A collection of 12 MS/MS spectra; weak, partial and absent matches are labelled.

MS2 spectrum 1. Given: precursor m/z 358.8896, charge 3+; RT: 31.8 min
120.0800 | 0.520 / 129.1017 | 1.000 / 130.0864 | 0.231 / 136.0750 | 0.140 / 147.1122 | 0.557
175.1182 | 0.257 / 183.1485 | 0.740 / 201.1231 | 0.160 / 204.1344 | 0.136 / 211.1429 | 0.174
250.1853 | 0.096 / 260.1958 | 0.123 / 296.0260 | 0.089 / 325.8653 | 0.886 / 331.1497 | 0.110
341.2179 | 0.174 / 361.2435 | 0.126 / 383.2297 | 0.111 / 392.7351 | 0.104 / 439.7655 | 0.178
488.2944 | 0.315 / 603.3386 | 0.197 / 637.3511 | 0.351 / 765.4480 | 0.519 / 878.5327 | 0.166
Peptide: VPIKFETIK
Estimated probability: 0.99
Assigned peaks: 147.1122 is y1 | 260.1958 is y2 | 361.2435 is y3 | 637.3511 is y5 | 765.4480 is y6 | 383.2297 is y6^2 | 878.5327 is y7 | 439.7655 is y7^2 | 488.2944 is y8^2 | 325.8653 is y8^3 | 129.1017 is y1-H2O | 130.0864 is y1-NH3 | 211.1429 is b4-NH3^2 | 120.0800 is immonium F

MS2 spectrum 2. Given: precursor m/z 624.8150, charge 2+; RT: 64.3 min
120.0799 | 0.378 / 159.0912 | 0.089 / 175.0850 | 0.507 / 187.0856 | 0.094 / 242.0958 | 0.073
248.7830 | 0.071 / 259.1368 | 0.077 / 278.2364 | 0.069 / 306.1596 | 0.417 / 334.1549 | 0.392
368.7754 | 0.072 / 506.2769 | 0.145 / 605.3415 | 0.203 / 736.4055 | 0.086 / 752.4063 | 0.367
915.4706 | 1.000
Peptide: FWYFVSMLR
Estimated probability: 0.99
Assigned peaks: 506.2769 is y4 | 605.3415 is y5 | 752.4063 is y6 | 915.4706 is y7 | 334.1549 is b2 | 306.1596 is a2 | 120.0799 is immonium F | 159.0912 is immonium W

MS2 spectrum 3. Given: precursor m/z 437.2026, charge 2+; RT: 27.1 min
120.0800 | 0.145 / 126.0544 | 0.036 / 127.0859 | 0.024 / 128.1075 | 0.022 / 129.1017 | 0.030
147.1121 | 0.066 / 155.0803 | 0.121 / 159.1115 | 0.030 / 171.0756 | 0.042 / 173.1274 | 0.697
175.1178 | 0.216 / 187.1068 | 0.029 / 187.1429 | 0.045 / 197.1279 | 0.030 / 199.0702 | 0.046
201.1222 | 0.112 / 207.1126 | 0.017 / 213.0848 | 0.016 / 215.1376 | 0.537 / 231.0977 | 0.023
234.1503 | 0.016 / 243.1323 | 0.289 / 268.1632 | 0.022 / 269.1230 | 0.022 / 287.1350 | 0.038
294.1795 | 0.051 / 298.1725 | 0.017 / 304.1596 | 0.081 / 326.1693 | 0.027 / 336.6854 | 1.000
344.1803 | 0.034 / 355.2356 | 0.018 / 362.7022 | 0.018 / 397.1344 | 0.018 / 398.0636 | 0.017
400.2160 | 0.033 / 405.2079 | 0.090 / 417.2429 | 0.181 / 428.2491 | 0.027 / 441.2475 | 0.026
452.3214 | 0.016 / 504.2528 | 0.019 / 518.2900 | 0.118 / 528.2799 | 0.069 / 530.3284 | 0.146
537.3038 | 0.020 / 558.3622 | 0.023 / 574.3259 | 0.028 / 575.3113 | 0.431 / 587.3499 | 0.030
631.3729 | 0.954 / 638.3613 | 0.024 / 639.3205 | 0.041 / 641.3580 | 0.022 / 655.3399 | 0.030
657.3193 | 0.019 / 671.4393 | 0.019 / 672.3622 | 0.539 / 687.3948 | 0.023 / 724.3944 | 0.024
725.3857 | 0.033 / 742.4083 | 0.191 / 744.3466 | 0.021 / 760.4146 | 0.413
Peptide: ESESFFK
Estimated probability: 0.90
Assigned peaks: 147.1121 is y1 | 294.1795 is y2 | 441.2475 is y3 | 528.2799 is y4 | 657.3193 is y5 | 744.3466 is y6 | 129.1017 is y1-H2O | 199.0702 is b2-H2O | 120.0800 is immonium F

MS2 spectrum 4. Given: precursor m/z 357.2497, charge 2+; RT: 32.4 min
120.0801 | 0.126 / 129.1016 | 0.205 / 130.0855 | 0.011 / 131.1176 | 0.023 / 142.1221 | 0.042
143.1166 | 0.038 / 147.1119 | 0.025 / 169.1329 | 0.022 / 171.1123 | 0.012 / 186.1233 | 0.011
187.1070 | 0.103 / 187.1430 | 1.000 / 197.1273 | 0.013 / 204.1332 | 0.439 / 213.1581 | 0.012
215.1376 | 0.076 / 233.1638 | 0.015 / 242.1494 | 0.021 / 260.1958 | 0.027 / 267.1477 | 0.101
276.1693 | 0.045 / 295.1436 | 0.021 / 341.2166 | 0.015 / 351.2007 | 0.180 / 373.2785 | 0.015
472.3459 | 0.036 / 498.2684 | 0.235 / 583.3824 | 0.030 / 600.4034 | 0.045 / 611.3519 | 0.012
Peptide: LGAVLLK
Estimated probability: 0.90
Assigned peaks: 147.1119 is y1 | 260.1958 is y2 | 373.2785 is y3 | 472.3459 is y4 | 600.4034 is y6 | 171.1123 is b2 | 242.1494 is b3 | 341.2166 is b4 | 129.1016 is y1-H2O | 130.0855 is y1-NH3 | 583.3824 is y6-NH3 | 143.1166 is a2

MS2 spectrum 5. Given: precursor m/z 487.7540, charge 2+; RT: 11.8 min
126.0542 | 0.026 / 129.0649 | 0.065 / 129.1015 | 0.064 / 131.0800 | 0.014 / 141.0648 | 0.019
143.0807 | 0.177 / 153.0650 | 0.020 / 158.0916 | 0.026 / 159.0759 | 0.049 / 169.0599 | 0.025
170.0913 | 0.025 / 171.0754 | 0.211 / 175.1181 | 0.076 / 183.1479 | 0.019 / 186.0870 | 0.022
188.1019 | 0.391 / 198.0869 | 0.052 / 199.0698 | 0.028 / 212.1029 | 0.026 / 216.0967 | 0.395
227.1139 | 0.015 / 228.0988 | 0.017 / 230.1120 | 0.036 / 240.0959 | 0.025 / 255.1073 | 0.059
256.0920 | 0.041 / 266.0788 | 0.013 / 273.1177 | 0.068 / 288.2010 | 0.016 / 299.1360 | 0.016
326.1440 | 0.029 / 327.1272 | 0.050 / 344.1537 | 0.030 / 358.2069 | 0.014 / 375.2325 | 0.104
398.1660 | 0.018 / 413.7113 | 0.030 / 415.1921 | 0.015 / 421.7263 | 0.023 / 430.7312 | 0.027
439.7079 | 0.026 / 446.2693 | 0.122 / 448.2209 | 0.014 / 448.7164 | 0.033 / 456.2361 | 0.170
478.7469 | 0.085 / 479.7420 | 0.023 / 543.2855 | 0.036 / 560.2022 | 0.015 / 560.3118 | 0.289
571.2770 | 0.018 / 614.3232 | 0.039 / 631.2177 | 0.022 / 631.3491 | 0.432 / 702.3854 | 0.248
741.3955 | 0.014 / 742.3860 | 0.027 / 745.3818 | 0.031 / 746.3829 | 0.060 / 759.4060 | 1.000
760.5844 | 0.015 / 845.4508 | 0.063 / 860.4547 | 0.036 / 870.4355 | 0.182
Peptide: NTGAANASLR
Estimated probability: 0.99
Assigned peaks: 175.1181 is y1 | 288.2010 is y2 | 375.2325 is y3 | 446.2693 is y4 | 560.3118 is y5 | 631.3491 is y6 | 702.3854 is y7 | 759.4060 is y8 | 860.4547 is y9 | 430.7312 is y9^2 | 216.0967 is b2 | 273.1177 is b3 | 344.1537 is b4 | 415.1921 is b5 | 158.0916 is y1-NH3 | 358.2069 is y3-NH3 | 543.2855 is y5-NH3 | 614.3232 is y6-NH3 | 741.3955 is y8-H2O | 742.3860 is y8-NH3 | 421.7263 is y9-H2O^2 | 198.0869 is b2-H2O | 199.0698 is b2-NH3 | 255.1073 is b3-H2O | 256.0920 is b3-NH3 | 326.1440 is b4-H2O | 327.1272 is b4-NH3 | 398.1660 is b5-NH3 | 188.1019 is a2 | 478.7469 is precursor-H2O^2 | 129.0649 is int GA | 131.0800 is int TG-CO | 141.0648 is int TG-H2O | 143.0807 is int AA | 159.0759 is int TG | 186.0870 is int AN | 212.1029 is int TGA-H2O | 230.1120 is int TGA

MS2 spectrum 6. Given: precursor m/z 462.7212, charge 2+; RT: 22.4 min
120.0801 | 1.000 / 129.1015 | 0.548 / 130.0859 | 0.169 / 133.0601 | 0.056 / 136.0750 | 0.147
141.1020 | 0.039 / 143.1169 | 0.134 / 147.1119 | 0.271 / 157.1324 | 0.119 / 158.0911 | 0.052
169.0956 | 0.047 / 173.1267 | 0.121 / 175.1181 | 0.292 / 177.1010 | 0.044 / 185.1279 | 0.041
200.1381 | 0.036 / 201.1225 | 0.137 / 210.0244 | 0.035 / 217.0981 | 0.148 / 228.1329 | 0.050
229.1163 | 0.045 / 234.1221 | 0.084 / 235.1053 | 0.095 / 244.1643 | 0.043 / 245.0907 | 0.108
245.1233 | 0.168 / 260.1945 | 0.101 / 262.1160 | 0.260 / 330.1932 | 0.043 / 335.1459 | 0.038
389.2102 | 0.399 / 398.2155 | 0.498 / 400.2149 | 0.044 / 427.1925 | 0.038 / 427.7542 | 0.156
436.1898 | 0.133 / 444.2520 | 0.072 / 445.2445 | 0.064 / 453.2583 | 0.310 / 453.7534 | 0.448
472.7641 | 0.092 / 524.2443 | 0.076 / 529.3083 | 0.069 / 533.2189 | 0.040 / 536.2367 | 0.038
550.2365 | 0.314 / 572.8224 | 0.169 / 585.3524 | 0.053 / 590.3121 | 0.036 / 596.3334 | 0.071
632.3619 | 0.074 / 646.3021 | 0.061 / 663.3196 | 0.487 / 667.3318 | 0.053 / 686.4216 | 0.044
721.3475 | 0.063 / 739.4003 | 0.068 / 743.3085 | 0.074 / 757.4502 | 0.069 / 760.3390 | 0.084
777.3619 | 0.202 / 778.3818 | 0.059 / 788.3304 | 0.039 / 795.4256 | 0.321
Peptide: FNLNTC(+57.02)R
Estimated probability: 0.99
Assigned peaks: 175.1181 is y1 | 335.1459 is y2 | 436.1898 is y3 | 550.2365 is y4 | 663.3196 is y5 | 777.3619 is y6 | 262.1160 is b2 | 158.0911 is y1-NH3 | 646.3021 is y5-NH3 | 760.3390 is y6-NH3 | 245.0907 is b2-NH3 | 234.1221 is a2 | 120.0801 is immonium F

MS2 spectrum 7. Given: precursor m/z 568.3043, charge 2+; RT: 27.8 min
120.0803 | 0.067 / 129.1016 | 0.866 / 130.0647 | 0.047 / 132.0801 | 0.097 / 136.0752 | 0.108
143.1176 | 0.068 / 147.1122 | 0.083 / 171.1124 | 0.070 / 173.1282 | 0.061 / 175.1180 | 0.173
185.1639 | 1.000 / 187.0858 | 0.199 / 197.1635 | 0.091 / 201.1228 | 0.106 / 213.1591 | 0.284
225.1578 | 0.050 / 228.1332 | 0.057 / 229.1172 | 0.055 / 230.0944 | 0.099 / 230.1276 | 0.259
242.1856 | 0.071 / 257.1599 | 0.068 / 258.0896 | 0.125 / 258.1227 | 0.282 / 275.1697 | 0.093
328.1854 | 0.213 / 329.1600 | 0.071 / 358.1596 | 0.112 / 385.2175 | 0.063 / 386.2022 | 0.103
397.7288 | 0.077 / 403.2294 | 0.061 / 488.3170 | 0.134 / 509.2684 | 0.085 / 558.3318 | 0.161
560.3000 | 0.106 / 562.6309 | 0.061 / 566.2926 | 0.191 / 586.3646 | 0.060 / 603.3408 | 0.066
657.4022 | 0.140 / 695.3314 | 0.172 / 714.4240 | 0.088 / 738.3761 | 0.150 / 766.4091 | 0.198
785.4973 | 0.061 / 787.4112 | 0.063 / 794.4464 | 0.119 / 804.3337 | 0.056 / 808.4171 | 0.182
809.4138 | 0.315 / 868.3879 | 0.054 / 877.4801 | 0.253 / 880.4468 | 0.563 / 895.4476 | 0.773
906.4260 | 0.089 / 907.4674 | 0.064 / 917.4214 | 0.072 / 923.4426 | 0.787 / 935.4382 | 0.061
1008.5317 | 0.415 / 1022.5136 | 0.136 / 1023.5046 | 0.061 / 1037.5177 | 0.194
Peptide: LVDIEYQQK
Estimated probability: 0.99
Assigned peaks: 147.1122 is y1 | 275.1697 is y2 | 403.2294 is y3 | 566.2926 is y4 | 695.3314 is y5 | 808.4171 is y6 | 923.4426 is y7 | 1022.5136 is y8 | 213.1591 is b2 | 328.1854 is b3 | 129.1016 is y1-H2O | 257.1599 is y2-H2O | 385.2175 is y3-H2O | 386.2022 is y3-NH3 | 906.4260 is y7-NH3 | 185.1639 is a2 | 358.1596 is int DIE | 136.0752 is immonium Y

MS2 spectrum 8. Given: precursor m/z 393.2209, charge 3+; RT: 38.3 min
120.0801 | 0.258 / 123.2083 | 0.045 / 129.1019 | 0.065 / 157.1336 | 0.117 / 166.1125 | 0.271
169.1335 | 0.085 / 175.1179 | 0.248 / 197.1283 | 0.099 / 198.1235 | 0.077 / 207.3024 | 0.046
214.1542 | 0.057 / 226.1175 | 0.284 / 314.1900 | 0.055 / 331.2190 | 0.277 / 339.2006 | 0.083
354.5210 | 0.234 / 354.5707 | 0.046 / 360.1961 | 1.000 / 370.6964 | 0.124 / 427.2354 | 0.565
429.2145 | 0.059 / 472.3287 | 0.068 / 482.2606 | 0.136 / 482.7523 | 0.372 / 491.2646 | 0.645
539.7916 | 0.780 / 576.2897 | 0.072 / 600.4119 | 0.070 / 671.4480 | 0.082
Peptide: VPQLFFDRR
Estimated probability: 0.99
Assigned peaks: 175.1179 is y1 | 331.2190 is y2 | 166.1125 is y2^2 | 370.6964 is y5^2 | 427.2354 is y6^2 | 491.2646 is y7^2 | 539.7916 is y8^2 | 360.1961 is y8^3 | 197.1283 is b2 | 314.1900 is y2-NH3 | 429.2145 is y3-NH3 | 576.2897 is y4-NH3 | 482.2606 is y7-H2O^2 | 482.7523 is y7-NH3^2 | 169.1335 is a2 | 198.1235 is int PQ-CO | 226.1175 is int PQ | 339.2006 is int PQL | 120.0801 is immonium F

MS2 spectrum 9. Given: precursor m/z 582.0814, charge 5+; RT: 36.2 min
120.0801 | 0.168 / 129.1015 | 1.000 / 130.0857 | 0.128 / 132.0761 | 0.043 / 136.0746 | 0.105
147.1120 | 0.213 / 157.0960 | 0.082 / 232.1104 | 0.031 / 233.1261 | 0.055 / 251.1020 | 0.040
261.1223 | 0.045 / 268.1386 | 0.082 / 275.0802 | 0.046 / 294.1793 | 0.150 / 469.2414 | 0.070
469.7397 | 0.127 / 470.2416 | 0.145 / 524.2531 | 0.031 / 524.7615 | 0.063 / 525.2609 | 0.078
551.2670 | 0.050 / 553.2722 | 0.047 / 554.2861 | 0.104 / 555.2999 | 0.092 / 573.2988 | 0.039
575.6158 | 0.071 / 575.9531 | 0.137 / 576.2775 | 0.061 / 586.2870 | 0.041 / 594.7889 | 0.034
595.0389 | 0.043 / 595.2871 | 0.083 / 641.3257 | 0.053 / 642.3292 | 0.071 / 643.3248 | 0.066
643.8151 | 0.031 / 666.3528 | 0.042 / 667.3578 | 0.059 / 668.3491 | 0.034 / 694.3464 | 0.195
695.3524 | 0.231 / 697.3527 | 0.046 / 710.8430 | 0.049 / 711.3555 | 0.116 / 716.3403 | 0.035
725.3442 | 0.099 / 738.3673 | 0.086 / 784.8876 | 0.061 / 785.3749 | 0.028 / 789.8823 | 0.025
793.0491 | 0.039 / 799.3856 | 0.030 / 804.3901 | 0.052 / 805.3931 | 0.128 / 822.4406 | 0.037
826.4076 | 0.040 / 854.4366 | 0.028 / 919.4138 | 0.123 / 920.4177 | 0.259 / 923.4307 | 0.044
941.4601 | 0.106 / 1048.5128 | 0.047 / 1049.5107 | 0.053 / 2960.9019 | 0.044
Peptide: GVNC(+57.02)VDYYHGGEKPYIISGADDHLVK
Estimated probability: 0.60
Not ruled out: something unlisted (prob. 0.40)
Assigned peaks: 147.1120 is y1 | 854.4366 is y8 | 941.4601 is y9 | 793.0491 is y21^3 | 157.0960 is b2 | 130.0857 is y1-NH3 | 129.1015 is a2 | 136.0746 is immonium Y

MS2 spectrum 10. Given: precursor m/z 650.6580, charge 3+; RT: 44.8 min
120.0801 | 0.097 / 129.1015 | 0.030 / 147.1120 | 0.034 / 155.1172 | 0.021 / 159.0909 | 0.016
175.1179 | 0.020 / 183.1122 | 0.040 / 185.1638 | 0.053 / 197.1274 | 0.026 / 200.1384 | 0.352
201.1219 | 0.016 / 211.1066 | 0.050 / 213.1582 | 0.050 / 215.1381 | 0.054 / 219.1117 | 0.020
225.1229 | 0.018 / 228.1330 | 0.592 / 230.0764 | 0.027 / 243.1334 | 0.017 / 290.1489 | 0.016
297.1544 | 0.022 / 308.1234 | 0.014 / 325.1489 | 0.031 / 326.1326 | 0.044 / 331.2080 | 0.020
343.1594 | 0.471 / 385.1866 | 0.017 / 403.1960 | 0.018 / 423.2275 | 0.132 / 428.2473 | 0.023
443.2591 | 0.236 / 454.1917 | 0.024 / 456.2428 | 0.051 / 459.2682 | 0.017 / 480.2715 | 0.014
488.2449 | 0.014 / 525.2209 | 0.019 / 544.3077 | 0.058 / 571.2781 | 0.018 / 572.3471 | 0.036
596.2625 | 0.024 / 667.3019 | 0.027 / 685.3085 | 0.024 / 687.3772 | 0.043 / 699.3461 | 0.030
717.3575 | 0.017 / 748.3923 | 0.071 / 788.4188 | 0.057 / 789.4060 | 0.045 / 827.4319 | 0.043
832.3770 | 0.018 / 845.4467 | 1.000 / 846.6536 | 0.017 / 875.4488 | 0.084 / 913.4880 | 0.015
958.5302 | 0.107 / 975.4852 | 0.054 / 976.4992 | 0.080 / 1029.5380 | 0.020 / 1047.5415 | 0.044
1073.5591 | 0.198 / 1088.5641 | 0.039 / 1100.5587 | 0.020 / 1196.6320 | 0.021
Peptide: ELGGDAAAFAATSTDLQGVR
Estimated probability: 0.99
Assigned peaks: 175.1179 is y1 | 331.2080 is y3 | 459.2682 is y4 | 572.3471 is y5 | 687.3772 is y6 | 788.4188 is y7 | 875.4488 is y8 | 976.4992 is y9 | 1047.5415 is y10 | 243.1334 is b2 | 685.3085 is b8 | 832.3770 is b9 | 1029.5380 is y10-H2O | 1100.5587 is y11-H2O | 225.1229 is b2-H2O | 454.1917 is b5-H2O | 525.2209 is b6-H2O | 596.2625 is b7-H2O | 667.3019 is b8-H2O | 215.1381 is a2 | 120.0801 is immonium F

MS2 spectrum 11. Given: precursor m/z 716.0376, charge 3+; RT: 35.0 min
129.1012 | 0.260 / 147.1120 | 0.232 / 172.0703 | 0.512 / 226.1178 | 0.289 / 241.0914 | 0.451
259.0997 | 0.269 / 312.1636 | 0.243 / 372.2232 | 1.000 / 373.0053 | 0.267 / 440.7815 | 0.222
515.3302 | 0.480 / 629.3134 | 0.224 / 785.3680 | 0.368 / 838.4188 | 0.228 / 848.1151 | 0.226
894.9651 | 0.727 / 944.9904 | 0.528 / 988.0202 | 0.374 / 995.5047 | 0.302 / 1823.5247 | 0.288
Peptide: GNSVLYRPYTPISNPDPQK
Estimated probability: 0.90
Assigned peaks: 147.1120 is y1 | 372.2232 is y3 | 785.3680 is y7 | 995.5047 is y9 | 838.4188 is y14^2 | 894.9651 is y15^2 | 988.0202 is y17^2 | 172.0703 is b2 | 259.0997 is b3 | 129.1012 is y1-H2O | 241.0914 is b3-H2O | 226.1178 is int PQ

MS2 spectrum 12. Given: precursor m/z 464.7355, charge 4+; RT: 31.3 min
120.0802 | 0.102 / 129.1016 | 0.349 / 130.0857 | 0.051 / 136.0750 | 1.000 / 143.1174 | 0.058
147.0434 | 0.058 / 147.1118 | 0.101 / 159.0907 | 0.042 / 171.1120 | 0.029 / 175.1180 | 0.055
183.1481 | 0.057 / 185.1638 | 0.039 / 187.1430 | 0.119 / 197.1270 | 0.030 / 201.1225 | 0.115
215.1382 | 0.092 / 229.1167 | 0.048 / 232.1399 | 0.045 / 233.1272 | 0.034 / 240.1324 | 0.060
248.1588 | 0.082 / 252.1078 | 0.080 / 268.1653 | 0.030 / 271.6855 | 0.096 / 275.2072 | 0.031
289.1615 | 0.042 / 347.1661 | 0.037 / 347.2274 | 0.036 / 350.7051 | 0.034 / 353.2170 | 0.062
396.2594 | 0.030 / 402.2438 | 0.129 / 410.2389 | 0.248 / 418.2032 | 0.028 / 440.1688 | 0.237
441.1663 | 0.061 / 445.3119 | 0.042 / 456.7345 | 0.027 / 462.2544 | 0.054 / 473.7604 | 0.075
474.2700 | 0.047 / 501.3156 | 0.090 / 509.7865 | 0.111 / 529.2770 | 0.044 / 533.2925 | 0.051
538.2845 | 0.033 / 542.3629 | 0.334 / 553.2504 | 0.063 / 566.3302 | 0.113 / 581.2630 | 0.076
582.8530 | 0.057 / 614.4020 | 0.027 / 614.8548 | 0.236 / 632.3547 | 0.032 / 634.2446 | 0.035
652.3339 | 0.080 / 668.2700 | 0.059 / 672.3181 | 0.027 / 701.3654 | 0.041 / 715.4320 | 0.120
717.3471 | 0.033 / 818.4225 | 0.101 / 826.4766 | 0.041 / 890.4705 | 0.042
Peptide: HNMGIDIEKGEVADVTK
Estimated probability: 0.99
Assigned peaks: 147.1118 is y1 | 248.1588 is y2 | 347.2274 is y3 | 462.2544 is y4 | 533.2925 is y5 | 632.3547 is y6 | 818.4225 is y8 | 473.7604 is y9^2 | 538.2845 is y10^2 | 652.3339 is y12^2 | 252.1078 is b2 | 440.1688 is b4 | 553.2504 is b5 | 668.2700 is b6 | 129.1016 is y1-H2O | 130.0857 is y1-NH3 | 529.2770 is y10-H2O^2

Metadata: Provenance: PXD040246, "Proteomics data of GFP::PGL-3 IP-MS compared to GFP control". Sample source (organism): Caenorhabditis elegans. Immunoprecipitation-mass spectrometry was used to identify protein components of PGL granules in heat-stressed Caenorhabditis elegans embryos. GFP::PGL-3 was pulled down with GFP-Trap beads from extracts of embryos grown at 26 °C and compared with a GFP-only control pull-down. Conditions of this sample: material: embryos; treatment: heat stress (26 °C); extract: GFP-Trap immunoprecipitation. Digest: trypsin. The spectra come from Orbitrap Exploris 480, and fragmentation was by HCD.